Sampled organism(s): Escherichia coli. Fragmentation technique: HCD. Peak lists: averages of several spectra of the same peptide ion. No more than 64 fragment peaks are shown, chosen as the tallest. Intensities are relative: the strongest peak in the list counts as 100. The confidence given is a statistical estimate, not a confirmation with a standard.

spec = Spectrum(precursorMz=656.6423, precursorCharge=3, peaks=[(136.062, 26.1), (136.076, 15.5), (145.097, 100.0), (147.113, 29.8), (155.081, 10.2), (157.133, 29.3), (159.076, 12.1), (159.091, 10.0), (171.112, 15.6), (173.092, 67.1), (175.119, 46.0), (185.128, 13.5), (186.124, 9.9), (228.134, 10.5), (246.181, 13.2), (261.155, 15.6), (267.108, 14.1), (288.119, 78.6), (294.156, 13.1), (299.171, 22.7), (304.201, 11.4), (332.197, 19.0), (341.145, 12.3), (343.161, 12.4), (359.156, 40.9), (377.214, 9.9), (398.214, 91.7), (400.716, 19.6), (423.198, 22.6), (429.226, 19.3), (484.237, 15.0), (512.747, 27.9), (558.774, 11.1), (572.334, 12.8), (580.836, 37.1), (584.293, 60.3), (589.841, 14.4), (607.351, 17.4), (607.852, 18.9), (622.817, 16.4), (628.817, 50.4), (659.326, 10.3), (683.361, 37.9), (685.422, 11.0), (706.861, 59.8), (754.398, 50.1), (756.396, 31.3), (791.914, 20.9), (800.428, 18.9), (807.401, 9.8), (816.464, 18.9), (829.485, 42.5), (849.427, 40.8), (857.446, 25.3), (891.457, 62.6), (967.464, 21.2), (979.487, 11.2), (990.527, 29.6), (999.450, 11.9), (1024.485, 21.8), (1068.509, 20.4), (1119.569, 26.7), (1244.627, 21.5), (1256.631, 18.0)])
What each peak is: 145.097 a2; 155.081 b2-H2O; 159.091 W immonium; 171.112 AV internal; 173.092 b2; 175.119 y1; 228.134 AVG internal; 267.108 HE internal; 288.119 b3; 294.156 GVH internal; 341.145 b4-H2O; 343.161 DAVG internal; 359.156 b4; 398.214 y4-H3PO4; 423.198 GVHE internal; 558.774 b11++; 584.293 y5-H3PO4; 628.817 y11-H3PO4++; 683.361 y6-H3PO4; 706.861 y13-H3PO4++; 754.398 y7-H3PO4; 756.396 y14-H3PO4++; 791.914 y15-H3PO4++; 849.427 y16-H3PO4++; 891.457 y8-H3PO4; 979.487 b10; 990.527 y9-H3PO4; 1119.569 y10-H3PO4; 1256.631 y11-H3PO4
Call: TADAVGVHEVHAVWPGS(ph)R
Match confidence: 99%
Competing matches: none
Intensity explained: 62% | Protein match: tRNA (guanosine(18)-2'-O)-methyltransferase (trmH, P0AGJ2) | Species: Escherichia coli | Order not shown by the fragments: T1-A2, V5-V10, A12-S17